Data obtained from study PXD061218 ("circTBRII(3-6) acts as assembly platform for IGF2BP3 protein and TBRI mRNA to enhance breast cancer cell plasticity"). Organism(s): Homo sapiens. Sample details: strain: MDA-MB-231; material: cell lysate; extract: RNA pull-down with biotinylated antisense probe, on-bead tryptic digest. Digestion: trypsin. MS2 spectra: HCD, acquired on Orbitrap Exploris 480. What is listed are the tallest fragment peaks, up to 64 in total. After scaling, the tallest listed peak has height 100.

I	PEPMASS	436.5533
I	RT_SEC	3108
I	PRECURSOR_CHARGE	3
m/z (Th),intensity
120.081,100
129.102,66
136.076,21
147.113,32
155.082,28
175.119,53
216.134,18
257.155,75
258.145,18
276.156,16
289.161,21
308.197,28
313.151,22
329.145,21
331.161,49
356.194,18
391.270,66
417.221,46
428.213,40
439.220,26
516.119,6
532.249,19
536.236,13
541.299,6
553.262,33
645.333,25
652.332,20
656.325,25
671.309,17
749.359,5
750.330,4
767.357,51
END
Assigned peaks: 129.102 = y1-H2O | 767.357 = y6 | 331.161 = b3 | 428.213 = b4 | 553.262 = y4 | 147.113 = y1 | 439.220 = y3 | 656.325 = b6 | 313.151 = b3-H2O | 329.145 = int(DVN) | 136.076 = Imm-Y | 652.332 = y5 | 258.145 = y2-H2O | 216.134 = b2 | 276.156 = y2 | 536.236 = y4-NH3 | 541.299 = b5 | 750.330 = y6-NH3
Possible peptides: {"SKDPIDVNYEK": "near certain, 99%"}
Modified residues: none
Calculated monoisotopic mass: 1306.6405 Da
Share of listed intensity explained: 49%
Cleavages seen: 9 of 10
From protein: Poly [ADP-ribose] polymerase 1 (PARP1, P09874)
Precursor neutral mass: 1306.638 Da